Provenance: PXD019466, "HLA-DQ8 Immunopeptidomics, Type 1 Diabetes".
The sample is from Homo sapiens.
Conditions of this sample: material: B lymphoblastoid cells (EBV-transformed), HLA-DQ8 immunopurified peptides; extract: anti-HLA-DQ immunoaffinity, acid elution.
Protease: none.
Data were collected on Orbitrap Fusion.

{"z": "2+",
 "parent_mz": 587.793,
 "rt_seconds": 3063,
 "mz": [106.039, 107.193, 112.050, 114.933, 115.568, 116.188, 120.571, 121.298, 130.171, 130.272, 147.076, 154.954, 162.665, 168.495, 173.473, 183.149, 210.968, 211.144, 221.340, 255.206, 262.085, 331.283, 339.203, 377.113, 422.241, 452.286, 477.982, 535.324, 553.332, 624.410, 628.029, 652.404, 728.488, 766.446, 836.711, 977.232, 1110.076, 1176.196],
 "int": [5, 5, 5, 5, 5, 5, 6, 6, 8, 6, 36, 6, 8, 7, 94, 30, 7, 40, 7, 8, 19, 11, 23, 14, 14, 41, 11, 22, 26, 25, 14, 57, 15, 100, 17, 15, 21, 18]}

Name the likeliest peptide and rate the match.
LPIGATVNM[Oxidation]DGA
Est. probability: 99%

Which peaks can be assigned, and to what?
147.076 [y2] | 183.149 [a2] | 211.144 [b2] | 262.085 [internal NM[Oxidation]] | 339.203 [internal PIGA] | 377.113 [internal NM[Oxidation]D] | 452.286 [b5] | 535.324 [b6-H2O] | 553.332 [b6] | 624.410 [a7] | 652.404 [b7] | 766.446 [b8]

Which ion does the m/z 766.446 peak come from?
The peak at m/z 766.446 is assigned to b8, which represents the first 8 residues (LPIGATVN), charge 1+.

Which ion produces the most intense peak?
Peak m/z 766.446 -> b8: the first 8 residues (LPIGATVN), charge 1+.